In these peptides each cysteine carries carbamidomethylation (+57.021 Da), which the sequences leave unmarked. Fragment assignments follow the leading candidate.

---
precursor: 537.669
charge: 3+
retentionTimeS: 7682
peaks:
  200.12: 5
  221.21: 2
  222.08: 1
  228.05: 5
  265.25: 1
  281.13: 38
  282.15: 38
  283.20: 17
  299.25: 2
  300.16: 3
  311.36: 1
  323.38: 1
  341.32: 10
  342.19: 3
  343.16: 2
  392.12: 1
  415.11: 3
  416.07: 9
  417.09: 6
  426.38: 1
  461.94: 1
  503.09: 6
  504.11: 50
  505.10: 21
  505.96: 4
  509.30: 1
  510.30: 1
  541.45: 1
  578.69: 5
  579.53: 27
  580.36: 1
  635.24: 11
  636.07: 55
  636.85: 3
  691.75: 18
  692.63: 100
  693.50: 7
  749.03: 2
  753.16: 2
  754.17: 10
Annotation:
y9++ 579.53
y10++ 636.07
y11++ 692.63
y12++ 749.03
b2 228.05
b3 341.32
a2 200.12
Candidates, best first:
  NLLIFENLIDLK[Label:2H(4)]R[Label:13C(6)], 99%
Elemental formula: C68[13C]6H121[2H]4N19O20 | Intensity explained: 43% | Cleavages seen: 4 of 12 | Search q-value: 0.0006 | Protein's organism: Homo sapiens | Measured neutral mass: 1609.985 Da | Residues the ladder does not order: F5-R13

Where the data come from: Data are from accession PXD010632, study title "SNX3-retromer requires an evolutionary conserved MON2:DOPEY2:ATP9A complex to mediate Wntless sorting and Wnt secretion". The sample was prepared from Homo sapiens. The sample: strain: RPE-1; material: cell lysate; extract: GFP nanotrap immunoprecipitation; silac channels: GFP (light), GFP-SNX3 (medium), GFP-SNX12 (heavy). The proteins were cleaved with trypsin. MS/MS on LTQ Orbitrap Velos, fragmentation by CID. Fragment masses are of low resolution, good to about 0.5 m/z.